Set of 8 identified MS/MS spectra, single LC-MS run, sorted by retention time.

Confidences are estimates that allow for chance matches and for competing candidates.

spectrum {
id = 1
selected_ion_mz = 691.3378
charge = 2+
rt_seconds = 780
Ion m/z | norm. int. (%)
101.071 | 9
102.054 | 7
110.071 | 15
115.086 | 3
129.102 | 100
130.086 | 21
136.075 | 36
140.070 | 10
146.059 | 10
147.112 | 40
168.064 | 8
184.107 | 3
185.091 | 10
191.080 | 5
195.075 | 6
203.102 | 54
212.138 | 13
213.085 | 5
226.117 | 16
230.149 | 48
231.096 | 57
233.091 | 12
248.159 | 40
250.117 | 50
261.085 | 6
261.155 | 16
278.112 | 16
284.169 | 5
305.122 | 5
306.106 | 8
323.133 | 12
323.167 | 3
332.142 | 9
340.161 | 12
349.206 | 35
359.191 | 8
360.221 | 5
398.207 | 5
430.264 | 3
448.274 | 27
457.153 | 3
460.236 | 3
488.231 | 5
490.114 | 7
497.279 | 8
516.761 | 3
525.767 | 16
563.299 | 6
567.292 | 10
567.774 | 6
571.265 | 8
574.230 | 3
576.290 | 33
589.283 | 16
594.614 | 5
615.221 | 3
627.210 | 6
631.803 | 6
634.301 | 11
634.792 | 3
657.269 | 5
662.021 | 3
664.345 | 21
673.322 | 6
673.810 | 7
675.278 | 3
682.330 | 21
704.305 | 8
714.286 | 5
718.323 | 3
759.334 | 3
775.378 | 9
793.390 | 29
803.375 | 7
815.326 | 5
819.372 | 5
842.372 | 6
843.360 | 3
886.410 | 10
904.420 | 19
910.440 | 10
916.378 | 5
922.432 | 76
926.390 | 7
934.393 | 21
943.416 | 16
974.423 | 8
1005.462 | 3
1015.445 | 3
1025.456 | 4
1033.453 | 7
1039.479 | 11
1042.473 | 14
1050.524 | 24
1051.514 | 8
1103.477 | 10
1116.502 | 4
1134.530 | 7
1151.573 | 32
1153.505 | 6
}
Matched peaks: 129.102 [y1-H2O] | 922.432 [y8] | 231.096 [b2] | 203.102 [a2] | 230.149 [y2-H2O] | 248.159 [y2] | 147.112 [y1] | 349.206 [y3] | 576.290 [y10++] | 1151.573 [y10] | 793.390 [y7] | 448.274 [y4] | 1050.524 [y9] | 682.330 [prec-H2O++] | 664.345 [y6] | 934.393 [b8] | 130.086 [y1-NH3] | 904.420 [y8-H2O] | 589.283 [b5] | 525.767 [y9++] | 775.378 [y7-H2O] | 332.142 [b3] | 359.191 [int ETK] | 571.265 [b5-H2O] | 102.054 [immonium E] | 1033.453 [b9] | 563.299 [y5] | 567.774 [y10-NH3++] | 631.803 [y11-H2O++] | 819.372 [b7] | 916.378 [b8-H2O] | 488.231 [int ETKE] | 213.085 [b2-H2O] | 1116.502 [b10-H2O] | 1005.462 [a9] | 460.236 [b4] | 1015.445 [b9-H2O] | 516.761 [y9-H2O++] | 718.323 [b6] | 430.264 [y4-H2O]
Candidate: TETKEETDVTTK, 0.99

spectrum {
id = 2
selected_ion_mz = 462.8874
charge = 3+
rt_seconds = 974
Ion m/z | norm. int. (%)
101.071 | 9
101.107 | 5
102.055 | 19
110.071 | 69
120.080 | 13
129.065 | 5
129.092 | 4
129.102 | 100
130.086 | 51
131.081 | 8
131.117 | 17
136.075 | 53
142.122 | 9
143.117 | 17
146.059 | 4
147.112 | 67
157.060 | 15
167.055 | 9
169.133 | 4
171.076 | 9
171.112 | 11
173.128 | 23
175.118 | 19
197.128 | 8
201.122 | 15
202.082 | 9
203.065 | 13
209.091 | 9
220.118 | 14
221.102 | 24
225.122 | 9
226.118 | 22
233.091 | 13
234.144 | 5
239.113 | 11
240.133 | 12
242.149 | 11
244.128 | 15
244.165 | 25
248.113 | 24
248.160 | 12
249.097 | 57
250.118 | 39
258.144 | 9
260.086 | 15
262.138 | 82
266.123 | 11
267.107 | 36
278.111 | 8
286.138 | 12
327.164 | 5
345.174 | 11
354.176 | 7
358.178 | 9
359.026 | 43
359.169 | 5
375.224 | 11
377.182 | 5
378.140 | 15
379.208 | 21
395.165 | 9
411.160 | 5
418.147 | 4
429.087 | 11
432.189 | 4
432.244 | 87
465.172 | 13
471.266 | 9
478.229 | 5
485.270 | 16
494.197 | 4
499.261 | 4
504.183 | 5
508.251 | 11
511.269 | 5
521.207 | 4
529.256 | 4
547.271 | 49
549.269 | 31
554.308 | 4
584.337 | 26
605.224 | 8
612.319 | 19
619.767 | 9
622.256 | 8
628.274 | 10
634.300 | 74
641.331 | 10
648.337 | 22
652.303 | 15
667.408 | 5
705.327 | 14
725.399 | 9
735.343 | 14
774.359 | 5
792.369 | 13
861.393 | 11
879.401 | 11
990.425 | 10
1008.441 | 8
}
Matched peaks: 129.102 [y1-H2O] | 432.244 [y4] | 262.138 [y2] | 634.300 [y6] | 110.071 [immonium H] | 147.112 [y1] | 130.086 [y1-NH3] | 547.271 [y5] | 379.208 [b3] | 102.055 [immonium E] | 652.303 [b6] | 244.128 [y2-H2O] | 260.086 [int SDG] | 735.343 [y7] | 792.369 [y8] | 286.138 [int DGL] | 861.393 [y9-H2O] | 375.224 [y3] | 879.401 [y9] | 242.149 [b2] | 508.251 [b4] | 628.274 [y12-H2O++] | 990.425 [y10-H2O] | 225.122 [b2-NH3] | 395.165 [int QHE] | 101.071 [immonium Q] | 1008.441 [y10] | 411.160 [int HESG] | 377.182 [b7++] | 101.107 [immonium K] | 774.359 [y8-H2O] | 359.169 [y7-H2O++] | 529.256 [y5-H2O]
Candidate: IQHESGTSDGLDK, 0.99

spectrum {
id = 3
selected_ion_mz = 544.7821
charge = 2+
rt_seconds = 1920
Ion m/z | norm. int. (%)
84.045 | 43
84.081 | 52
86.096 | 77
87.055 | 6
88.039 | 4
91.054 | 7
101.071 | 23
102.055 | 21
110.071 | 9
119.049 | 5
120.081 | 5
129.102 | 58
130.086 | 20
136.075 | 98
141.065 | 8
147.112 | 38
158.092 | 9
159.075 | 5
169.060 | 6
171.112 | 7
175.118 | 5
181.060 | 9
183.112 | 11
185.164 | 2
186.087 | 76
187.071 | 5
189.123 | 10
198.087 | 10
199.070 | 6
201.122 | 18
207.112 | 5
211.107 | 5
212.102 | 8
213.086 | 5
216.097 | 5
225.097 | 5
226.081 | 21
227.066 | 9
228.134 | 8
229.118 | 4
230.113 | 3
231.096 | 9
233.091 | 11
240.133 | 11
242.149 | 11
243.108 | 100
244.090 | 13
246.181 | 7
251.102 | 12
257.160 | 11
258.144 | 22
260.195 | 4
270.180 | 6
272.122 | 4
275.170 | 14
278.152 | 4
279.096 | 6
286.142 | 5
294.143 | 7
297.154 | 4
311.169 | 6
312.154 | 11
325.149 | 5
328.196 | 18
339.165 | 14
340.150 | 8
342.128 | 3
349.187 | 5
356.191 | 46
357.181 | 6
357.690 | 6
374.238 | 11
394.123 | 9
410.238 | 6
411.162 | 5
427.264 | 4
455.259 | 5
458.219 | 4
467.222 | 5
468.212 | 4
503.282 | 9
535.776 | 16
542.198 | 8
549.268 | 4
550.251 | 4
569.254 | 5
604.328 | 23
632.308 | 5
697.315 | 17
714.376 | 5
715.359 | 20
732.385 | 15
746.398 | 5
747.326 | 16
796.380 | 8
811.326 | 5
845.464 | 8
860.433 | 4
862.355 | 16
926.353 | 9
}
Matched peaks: 86.096 [immonium L/I] | 129.102 [y1-H2O] | 84.081 [immonium K-NH3] | 84.045 [immonium E-H2O] | 147.112 [y1] | 101.071 [a1] | 604.328 [y5] | 258.144 [y2-NH3] | 102.055 [immonium E] | 226.081 [b2-H2O] | 715.359 [y6-NH3] | 130.086 [y1-NH3] | 697.315 [b6-H2O] | 535.776 [prec-H2O++] | 732.385 [y6] | 275.170 [y2] | 339.165 [b3-H2O] | 244.090 [b2] | 374.238 [y3] | 257.160 [y2-H2O] | 227.066 [b2-NH3] | 503.282 [y4] | 340.150 [b3-NH3] | 796.380 [b7-H2O] | 845.464 [y7] | 357.690 [y6-H2O++] | 467.222 [b4-H2O] | 216.097 [a2] | 714.376 [y6-H2O] | 569.254 [b5-NH3] | 468.212 [b4-NH3] | 88.039 [immonium D]
Candidate: QDIQTEVQK, 0.99

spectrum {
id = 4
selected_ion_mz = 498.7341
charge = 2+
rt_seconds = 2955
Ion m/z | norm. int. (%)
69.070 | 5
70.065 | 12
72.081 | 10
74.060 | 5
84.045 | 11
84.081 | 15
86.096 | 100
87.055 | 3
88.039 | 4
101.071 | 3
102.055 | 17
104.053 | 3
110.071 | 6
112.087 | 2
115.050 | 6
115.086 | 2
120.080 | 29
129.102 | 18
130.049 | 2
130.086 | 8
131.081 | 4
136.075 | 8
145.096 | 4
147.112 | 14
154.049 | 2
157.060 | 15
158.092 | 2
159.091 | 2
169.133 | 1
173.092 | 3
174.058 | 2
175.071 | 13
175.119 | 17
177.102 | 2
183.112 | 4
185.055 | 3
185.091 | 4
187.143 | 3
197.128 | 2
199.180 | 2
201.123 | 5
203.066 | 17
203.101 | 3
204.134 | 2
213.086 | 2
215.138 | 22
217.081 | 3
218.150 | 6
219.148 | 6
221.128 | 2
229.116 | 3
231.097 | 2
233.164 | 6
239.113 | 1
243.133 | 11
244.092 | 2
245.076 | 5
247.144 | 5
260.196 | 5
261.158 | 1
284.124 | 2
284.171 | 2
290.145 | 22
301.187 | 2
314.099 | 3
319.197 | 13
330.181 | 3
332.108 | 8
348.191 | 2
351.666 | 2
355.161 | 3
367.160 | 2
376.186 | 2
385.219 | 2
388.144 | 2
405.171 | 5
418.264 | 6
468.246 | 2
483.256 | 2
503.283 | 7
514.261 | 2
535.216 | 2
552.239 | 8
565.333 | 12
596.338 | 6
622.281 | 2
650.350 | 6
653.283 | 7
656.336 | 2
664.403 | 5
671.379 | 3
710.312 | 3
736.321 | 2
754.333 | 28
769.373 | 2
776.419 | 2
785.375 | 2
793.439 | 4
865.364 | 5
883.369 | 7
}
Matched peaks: 86.096 [immonium L/I] | 120.080 [immonium F] | 754.333 [y6] | 215.138 [a2] | 290.145 [y2] | 102.055 [immonium E] | 175.119 [y1] | 84.045 [immonium E-H2O] | 243.133 [b2] | 552.239 [y4] | 883.369 [y7] | 653.283 [y5] | 74.060 [immonium T] | 865.364 [y7-H2O] | 405.171 [y3] | 88.039 [immonium D] | 158.092 [y1-NH3] | 112.087 [immonium R-NH3] | 736.321 [y6-H2O] | 388.144 [y3-NH3] | 535.216 [y4-NH3]
Candidate: IETTFDDR, 0.99
Apparently also in the isolation window: KPGEAIIEAAETHK (3+), giving 147.112 [y1] | 284.171 [y2] | 385.219 [y3] | 483.256 [b5] | 514.261 [y4] | 596.338 [b6] | 656.336 [y6] | 785.375 [y7]

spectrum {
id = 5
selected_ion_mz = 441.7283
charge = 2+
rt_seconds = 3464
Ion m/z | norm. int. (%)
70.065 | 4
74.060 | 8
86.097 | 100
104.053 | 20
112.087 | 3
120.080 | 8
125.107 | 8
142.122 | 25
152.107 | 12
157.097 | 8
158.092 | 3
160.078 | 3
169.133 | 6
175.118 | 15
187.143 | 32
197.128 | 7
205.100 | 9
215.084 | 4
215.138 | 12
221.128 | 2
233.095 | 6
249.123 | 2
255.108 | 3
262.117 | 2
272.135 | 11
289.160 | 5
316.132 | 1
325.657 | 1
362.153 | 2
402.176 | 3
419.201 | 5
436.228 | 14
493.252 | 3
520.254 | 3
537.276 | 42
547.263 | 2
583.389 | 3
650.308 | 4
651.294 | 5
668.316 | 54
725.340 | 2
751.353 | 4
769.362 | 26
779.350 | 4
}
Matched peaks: 86.097 [immonium L/I] | 668.316 [y5] | 537.276 [y4] | 187.143 [a2] | 769.362 [y6] | 104.053 [immonium M] | 175.118 [y1] | 436.228 [y3] | 215.138 [b2] | 272.135 [y2-NH3] | 205.100 [int TM-CO] | 74.060 [immonium T] | 120.080 [immonium F] | 197.128 [b2-H2O] | 233.095 [int TM] | 419.201 [y3-NH3] | 289.160 [y2] | 651.294 [y5-NH3] | 751.353 [y6-H2O] | 650.308 [y5-H2O] | 215.084 [int TM-H2O] | 158.092 [y1-NH3] | 520.254 [y4-NH3] | 112.087 [immonium R-NH3] | 221.128 [int TF-CO] | 262.117 [int FN] | 249.123 [int TF] | 325.657 [y5-H2O++]
Candidate: LTMTFNR, 0.99

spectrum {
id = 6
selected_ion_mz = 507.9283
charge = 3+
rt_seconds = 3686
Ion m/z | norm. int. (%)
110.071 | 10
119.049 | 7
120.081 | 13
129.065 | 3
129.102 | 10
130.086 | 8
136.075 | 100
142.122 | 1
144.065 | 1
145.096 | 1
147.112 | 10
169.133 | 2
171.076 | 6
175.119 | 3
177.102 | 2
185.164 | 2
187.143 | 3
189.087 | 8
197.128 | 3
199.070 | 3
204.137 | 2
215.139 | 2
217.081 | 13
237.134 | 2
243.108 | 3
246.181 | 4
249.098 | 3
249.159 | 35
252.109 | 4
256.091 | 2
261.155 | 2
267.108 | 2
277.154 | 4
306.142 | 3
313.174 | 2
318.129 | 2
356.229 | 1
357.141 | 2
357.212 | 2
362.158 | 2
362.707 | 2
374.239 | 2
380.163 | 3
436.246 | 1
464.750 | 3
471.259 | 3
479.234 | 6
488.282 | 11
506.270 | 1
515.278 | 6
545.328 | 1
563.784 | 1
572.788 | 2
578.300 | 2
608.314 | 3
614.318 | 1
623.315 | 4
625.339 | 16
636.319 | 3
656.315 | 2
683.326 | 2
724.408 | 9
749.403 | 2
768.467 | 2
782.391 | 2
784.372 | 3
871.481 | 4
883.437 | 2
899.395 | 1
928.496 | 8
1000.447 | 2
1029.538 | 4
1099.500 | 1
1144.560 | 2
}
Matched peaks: 136.075 [immonium Y] | 249.159 [a2] | 625.339 [y5] | 217.081 [int TD] | 120.081 [immonium F] | 488.282 [y4] | 129.102 [y1-H2O] | 110.071 [immonium H] | 147.112 [y1] | 724.408 [y6] | 928.496 [y8] | 130.086 [y1-NH3] | 189.087 [int TD-CO] | 515.278 [y9++] | 479.234 [int VHNQ] | 277.154 [b2] | 1029.538 [y9] | 252.109 [int HN] | 246.181 [y2] | 623.315 [y11++] | 871.481 [y7] | 243.108 [int NQ] | 464.750 [y8++] | 187.143 [int LT-CO] | 471.259 [y4-NH3] | 608.314 [y5-NH3] | 197.128 [int LT-H2O] | 306.142 [int TGF] | 199.070 [int TD-H2O] | 313.174 [y5++] | 572.788 [y10++] | 237.134 [int VH] | 215.139 [int LT] | 374.239 [y3] | 1144.560 [y10] | 318.129 [int TDT] | 362.707 [y6++] | 357.212 [y3-NH3] | 563.784 [y10-H2O++] | 356.229 [y3-H2O] | 436.246 [y7++] | 506.270 [y9-H2O++]
Candidate: YLTDTGFVHNQVK, 0.99

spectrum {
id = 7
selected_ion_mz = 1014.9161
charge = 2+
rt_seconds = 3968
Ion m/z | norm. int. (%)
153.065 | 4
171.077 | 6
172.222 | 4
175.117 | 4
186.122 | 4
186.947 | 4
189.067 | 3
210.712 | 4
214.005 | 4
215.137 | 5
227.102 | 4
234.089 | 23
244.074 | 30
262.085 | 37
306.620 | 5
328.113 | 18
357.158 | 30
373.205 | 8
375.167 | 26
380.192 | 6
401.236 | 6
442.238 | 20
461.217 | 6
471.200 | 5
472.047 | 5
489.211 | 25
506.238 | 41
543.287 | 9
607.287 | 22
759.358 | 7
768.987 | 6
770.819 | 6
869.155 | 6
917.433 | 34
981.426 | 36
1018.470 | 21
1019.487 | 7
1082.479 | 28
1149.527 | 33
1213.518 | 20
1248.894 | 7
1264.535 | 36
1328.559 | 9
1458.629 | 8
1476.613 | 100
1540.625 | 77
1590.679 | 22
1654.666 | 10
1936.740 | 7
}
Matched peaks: 1540.625 [y14] | 506.238 [y4] | 262.085 [b2] | 981.426 [y9] | 917.433 [y9-CH4SO] | 244.074 [b2-H2O] | 357.158 [b3-H2O] | 1082.479 [y10] | 375.167 [b3] | 489.211 [b4] | 234.089 [a2] | 607.287 [y5] | 442.238 [y4-CH4SO] | 1213.518 [y11] | 328.113 [int PDD] | 1654.666 [y15] | 543.287 [y5-CH4SO] | 1328.559 [y12] | 759.358 [y7-CH4SO] | 770.819 [y14++] | 461.217 [a4] | 215.137 [int TL] | 471.200 [b4-H2O] | 175.117 [y1]
Candidate: C(+57.02)TLNPDDMTGTSETPM(+15.99)SR, 0.99

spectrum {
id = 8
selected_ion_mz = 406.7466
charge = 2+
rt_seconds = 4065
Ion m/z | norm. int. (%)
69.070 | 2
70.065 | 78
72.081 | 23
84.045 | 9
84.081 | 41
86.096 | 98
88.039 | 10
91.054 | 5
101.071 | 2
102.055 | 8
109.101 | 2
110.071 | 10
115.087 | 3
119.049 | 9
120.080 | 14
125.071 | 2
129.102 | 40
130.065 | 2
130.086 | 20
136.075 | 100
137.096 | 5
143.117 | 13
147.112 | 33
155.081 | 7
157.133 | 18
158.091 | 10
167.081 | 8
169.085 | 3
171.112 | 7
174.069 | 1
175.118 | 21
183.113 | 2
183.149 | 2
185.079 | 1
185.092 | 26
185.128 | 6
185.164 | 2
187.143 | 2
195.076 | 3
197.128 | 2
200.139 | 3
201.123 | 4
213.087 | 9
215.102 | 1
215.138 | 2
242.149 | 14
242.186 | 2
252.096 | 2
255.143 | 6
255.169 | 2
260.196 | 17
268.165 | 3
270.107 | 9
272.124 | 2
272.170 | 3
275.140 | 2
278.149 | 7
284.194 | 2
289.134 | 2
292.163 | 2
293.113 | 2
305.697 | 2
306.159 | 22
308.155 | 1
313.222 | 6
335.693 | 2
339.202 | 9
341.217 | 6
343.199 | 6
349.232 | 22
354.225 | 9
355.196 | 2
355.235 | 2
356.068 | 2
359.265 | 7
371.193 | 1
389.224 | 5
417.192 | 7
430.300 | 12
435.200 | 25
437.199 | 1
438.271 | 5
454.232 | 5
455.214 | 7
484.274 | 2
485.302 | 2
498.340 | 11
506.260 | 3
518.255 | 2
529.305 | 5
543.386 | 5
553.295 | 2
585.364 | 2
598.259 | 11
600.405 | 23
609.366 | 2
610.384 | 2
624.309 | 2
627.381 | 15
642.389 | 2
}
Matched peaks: 86.096 [immonium L/I] | 70.065 [immonium P] | 84.081 [immonium K-NH3] | 129.102 [y1-H2O] | 147.112 [y1] | 185.092 [a2] | 600.405 [y6] | 72.081 [immonium V] | 349.232 [y7++] | 130.086 [y1-NH3] | 157.133 [int LA-CO] | 260.196 [y2] | 242.149 [int GLA] | 143.117 [int GL-CO] | 430.300 [y4] | 88.039 [a1] | 213.087 [b2] | 339.202 [int PGLA] | 270.107 [b3] | 171.112 [int GL] | 155.081 [int PG] | 359.265 [y3] | 341.217 [int GLAV] | 185.128 [int LA] | 543.386 [y5] | 438.271 [int PGLAV] | 454.232 [b5] | 268.165 [int PGL] | 195.076 [b2-H2O] | 284.194 [int LAV] | 553.295 [b6] | 242.186 [y2-H2O] | 252.096 [b3-H2O]
Candidate: DPGLAVLK, 0.99

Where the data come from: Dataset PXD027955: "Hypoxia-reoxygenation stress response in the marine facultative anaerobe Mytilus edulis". Material from Mytilus edulis was analysed. The sample: material: digestive gland mitochondria; extract: phosphoprotein enrichment; treatment: normoxic control. Proteins were digested with trypsin. Acquired on Q Exactive.